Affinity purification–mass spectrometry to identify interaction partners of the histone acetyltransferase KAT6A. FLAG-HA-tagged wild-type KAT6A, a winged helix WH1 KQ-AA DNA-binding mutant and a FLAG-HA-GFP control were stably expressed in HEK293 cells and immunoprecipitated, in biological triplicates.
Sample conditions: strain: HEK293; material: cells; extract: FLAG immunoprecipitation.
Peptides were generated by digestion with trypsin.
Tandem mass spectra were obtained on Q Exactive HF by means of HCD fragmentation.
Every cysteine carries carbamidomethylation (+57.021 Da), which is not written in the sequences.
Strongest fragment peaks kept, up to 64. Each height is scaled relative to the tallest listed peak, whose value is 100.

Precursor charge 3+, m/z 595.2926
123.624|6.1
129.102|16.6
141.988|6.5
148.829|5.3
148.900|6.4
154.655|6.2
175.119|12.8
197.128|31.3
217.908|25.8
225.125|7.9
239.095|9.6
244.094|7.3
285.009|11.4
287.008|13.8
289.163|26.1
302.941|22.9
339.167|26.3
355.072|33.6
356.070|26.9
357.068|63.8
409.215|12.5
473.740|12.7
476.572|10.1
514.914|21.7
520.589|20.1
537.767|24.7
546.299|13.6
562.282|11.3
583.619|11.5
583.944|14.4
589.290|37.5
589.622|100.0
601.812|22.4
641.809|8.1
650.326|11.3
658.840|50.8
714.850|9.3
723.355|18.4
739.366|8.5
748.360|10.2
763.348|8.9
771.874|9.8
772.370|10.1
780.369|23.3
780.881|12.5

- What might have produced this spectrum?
  1. (-17.03)-QLNENKQERDKENR 0.99

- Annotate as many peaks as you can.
  175.12,y1
289.16,y2
546.30,y4
409.22,y6 2+
473.74,y7 2+
537.77,y8 2+
601.81,y9 2+
658.84,y10 2+
723.36,y11 2+
780.37,y12 2+
520.59,y12 3+
225.13,b2
339.17,b3
562.28,b9 2+
748.36,b12 2+
650.33,y10-NH3 2+
714.85,y11-NH3 2+
771.87,y12-NH3 2+
739.37,b12-H2O 2+
197.13,a2
589.29,prec-H2O 3+
589.62,prec-NH3 3+
244.09,int. NE
772.37,y12-NH3 2+ isotope